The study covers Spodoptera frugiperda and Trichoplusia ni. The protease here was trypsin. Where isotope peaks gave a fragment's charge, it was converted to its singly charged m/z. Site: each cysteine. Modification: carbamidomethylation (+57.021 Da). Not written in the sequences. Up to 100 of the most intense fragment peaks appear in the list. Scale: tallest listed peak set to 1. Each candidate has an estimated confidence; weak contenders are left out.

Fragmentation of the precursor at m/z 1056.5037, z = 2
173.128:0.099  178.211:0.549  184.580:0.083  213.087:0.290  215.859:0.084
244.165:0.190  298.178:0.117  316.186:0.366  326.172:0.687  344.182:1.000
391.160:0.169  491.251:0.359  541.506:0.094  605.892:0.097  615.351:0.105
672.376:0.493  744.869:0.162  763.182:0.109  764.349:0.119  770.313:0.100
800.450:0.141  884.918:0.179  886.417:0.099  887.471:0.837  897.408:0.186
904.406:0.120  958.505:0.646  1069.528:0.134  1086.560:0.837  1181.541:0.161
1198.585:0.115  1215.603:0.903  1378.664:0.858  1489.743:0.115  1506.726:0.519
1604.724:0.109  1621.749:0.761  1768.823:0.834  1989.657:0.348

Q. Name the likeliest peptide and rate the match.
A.
#1 (+42.01)-TSIFDQYEQASQGSQRPK - 0.99

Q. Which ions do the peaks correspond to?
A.
- b3, 344.182
- y11, 1215.603
- y12, 1378.664
- y8, 887.471
- y10, 1086.560
- y15, 1768.823
- y14, 1621.749
- b3-H2O, 326.172
- y9, 958.505
- y13, 1506.726
- y6, 672.376
- a3, 316.186
- b4, 491.251
- b2-H2O, 213.087
- y2, 244.165
- b7, 897.408
- y15 2+, 884.918
- internal FDQ, 391.160
- y13-H2O 2+, 744.869
- y7, 800.450
- y10-NH3, 1069.528
- y11-NH3, 1198.585
- y14-NH3, 1604.724
- y5, 615.351

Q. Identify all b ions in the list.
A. b3, b4 and b7.

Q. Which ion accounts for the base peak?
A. At m/z 344.182 the ion is b3, which denotes the first 3 residues (TSI), charge 1+.

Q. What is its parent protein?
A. Vacuolar protein sorting-associated protein 18 homolog (LOC113494747, A0A7E5VL19, Trichoplusia ni), residues 2 to 19.